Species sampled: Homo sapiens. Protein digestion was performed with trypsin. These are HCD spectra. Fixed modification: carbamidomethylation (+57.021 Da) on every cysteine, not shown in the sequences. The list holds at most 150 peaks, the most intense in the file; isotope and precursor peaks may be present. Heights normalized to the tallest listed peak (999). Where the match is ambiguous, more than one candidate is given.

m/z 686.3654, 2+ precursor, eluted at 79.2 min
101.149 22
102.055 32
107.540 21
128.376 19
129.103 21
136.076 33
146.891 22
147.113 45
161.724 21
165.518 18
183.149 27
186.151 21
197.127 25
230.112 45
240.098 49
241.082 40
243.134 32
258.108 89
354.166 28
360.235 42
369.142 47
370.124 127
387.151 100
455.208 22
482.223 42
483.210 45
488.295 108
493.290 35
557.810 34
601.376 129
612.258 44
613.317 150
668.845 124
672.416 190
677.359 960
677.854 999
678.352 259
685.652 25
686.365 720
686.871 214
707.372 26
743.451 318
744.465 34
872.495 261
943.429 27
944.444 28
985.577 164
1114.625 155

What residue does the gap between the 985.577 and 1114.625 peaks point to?
The residue mass of glutamate (E) is 129.043, which matches the gap of 129.048.

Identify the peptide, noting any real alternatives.
QEELEAALQRGK
Chance of being right: 0.99

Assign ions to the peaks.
{"677.854": "p-NH3 2+", "677.359": "p-H2O 2+", "686.365": "p 2+", "743.451": "y7", "872.495": "y8", "678.352": "p-NH3 2+ 13C", "686.871": "p 2+ 13C", "672.416": "y6", "985.577": "y9", "1114.625": "y10", "613.317": "b11 2+", "601.376": "y5", "370.124": "b3-NH3", "488.295": "y4", "387.151": "b3", "258.108": "b2", "240.098": "b2-H2O", "369.142": "b3-H2O", "483.210": "b4-NH3", "147.113": "y1", "230.112": "a2", "360.235": "y3", "482.223": "b4-H2O", "241.082": "b2-NH3", "493.290": "y9 2+", "557.810": "y10 2+", "243.134": "int. EL", "102.055": "immonium E", "129.103": "y1-H2O"}

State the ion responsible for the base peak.
m/z 677.854 is assigned as p-NH3 2+, that is, the whole peptide after loss of ammonia.

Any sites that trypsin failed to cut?
1: after R10.

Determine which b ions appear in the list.
b2, b3 and b11.

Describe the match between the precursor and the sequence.
Calculated m/z: 686.3650; error: +0.6 ppm.